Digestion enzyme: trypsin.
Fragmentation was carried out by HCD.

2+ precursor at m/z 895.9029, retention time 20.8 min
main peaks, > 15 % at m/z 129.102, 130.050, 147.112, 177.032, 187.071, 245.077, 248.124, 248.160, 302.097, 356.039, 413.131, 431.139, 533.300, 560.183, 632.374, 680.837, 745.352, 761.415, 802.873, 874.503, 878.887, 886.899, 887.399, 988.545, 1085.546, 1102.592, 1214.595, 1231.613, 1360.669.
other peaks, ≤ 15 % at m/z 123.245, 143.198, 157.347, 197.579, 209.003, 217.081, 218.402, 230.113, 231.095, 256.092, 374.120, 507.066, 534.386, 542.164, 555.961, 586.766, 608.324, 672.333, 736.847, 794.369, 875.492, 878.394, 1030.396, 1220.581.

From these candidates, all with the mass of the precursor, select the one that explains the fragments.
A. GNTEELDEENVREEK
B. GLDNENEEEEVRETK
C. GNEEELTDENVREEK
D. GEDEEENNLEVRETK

Result: D, GEDEEENNLEVRETK.

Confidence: almost certain, 99%
Labelled peaks: 129.10: y1-H2O, 147.11: y1, 187.07: b2, 217.08: internal ED-CO, 231.10: internal ET, 245.08: internal ED, 248.16: y2, 302.10: b3, 374.12: internal EDE, 413.13: b4-H2O, 431.14: b4, 533.30: y4, 542.16: b5-H2O, 560.18: b5, 632.37: y5, 672.33: y11-NH3^2, 680.84: y11^2, 736.85: y12-NH3^2, 745.35: y12^2, 761.42: y6, 794.37: y13-NH3^2, 802.87: y13^2, 874.50: y7, 886.90: p-H2O^2, 887.40: p-NH3^2, 988.55: y8, 1030.40: b9, 1085.55: y9-NH3, 1102.59: y9, 1214.60: y10-NH3, 1231.61: y10, 1360.67: y11